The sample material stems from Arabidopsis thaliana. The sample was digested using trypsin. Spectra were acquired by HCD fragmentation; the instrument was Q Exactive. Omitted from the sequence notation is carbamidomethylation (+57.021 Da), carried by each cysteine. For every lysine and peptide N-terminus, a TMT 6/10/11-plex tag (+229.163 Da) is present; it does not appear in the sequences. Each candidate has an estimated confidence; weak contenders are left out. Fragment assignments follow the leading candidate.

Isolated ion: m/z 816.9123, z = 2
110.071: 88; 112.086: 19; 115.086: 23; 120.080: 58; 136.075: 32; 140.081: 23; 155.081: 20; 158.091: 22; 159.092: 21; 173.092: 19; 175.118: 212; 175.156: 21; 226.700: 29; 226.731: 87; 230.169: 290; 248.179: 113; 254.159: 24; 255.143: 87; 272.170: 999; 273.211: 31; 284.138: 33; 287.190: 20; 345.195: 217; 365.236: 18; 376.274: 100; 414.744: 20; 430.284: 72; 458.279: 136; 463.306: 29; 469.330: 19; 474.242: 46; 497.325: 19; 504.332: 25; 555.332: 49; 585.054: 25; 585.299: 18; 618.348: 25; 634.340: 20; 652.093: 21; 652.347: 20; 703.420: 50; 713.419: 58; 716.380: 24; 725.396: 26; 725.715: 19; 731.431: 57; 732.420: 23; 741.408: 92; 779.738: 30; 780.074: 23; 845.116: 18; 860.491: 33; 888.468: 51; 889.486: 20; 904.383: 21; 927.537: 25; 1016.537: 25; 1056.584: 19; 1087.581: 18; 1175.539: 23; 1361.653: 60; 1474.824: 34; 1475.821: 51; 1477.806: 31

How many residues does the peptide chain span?
11 residues long.

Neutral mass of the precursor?
Evaluating 2 × (m/z − 1.00728) gives 1631.810 Da.

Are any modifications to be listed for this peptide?
No reportable modification.

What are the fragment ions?
175.118: y(1), 272.170: y(2), 1175.539: y(9), 345.195: b(1), 458.279: b(2), 555.332: b(3), 741.408: b(4), 888.468: b(5), 1016.537: b(6), 1361.653: b(9), 158.091: y(1)-NH3, 254.159: y(2)-H2O, 255.143: y(2)-NH3, 430.284: a(2), 713.419: a(4), 860.491: a(5), 284.138: PW internal, 112.086: Imm-R-NH3, 120.080: Imm-F, 159.092: Imm-W, 230.169: whole tag, 889.486: b(5) 13C

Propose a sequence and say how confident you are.
DLPWFQTEDPR
Confidence: 0.99

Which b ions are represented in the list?
b1, b2, b3, b4, b5, b6 and b9.

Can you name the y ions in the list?
y1, y2 and y9.

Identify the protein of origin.
UDP-glycosyltransferase 76B1 (UGT76B1, Q9C768), residues 173 to 183 (not unique: other genes encoding it, 2).

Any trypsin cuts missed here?
The peptide contains none.